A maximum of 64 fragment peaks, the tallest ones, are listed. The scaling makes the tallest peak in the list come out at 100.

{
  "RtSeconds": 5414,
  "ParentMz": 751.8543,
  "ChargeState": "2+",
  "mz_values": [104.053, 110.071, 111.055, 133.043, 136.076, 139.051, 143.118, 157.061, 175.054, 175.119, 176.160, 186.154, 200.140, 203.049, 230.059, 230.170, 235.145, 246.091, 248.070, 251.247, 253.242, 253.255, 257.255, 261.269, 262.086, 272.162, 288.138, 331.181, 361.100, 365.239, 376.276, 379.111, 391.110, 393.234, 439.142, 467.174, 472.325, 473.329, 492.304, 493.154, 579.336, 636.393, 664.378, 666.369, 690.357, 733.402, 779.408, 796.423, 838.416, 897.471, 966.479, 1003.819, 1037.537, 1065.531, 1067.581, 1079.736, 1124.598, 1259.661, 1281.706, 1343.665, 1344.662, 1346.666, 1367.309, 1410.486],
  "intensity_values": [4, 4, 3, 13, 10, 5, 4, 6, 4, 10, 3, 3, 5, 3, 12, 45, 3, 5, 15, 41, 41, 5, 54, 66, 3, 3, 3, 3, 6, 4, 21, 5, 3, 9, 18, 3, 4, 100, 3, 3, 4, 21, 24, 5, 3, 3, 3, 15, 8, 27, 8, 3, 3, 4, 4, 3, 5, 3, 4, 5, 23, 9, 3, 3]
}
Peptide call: C[+57.0215]SMGGITC[+57.0215]YPK[+229.1629]
Confidence: very high
Formula: C60[13C]4H104N15[15N]O19S3
Monoisotopic mass: 1501.6930 Da
Share of listed intensity explained: 42%
Cleavages seen: 9 of 10
Annotation: 376.276 = y1, 473.329 = y2, 636.393 = y3, 796.423 = y4, 897.471 = y5, 1067.581 = y7, 1124.598 = y8, 248.070 = b2, 379.111 = b3, 493.154 = b5, 230.059 = b2-H2O, 361.100 = b3-H2O, 133.043 = a1, 246.091 = internal MGG, 272.162 = internal GIT, 104.053 = imm M, 136.076 = imm Y, 230.170 = tag ion

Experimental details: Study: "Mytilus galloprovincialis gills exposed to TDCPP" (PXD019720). The biological material was derived from Mytilus galloprovincialis. Conditions of this sample: run type: fraction series; material: gills; mixed conditions: control, solvent control (acetone) and TDCPP 10 µg/L at 7 and 28 days; extract: high pH reversed-phase peptide fraction; fraction: fraction 4. Enzyme used for proteolysis: trypsin. Spectra from LTQ Orbitrap Elite.